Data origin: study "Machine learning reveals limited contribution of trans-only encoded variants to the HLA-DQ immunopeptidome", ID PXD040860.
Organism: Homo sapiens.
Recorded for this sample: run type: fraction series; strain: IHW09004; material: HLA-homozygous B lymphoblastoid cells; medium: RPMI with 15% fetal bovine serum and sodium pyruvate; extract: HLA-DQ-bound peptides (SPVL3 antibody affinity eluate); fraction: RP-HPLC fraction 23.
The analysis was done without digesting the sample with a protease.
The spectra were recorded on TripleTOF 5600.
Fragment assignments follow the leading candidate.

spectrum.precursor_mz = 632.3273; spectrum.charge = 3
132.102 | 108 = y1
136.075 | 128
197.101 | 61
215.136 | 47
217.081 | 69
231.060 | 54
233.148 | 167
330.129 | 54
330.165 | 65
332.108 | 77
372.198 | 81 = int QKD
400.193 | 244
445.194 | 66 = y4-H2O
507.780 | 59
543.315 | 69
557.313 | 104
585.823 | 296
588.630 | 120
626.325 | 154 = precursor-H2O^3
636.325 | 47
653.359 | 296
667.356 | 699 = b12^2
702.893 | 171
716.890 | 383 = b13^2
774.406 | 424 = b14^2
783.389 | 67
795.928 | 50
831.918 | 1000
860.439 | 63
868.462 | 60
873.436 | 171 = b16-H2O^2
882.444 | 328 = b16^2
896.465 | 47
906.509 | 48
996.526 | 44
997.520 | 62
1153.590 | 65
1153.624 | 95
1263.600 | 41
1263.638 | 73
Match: CQKDSLADLVFLVDESL
Probability correct: 60%
Other candidates: another sequence or form 40%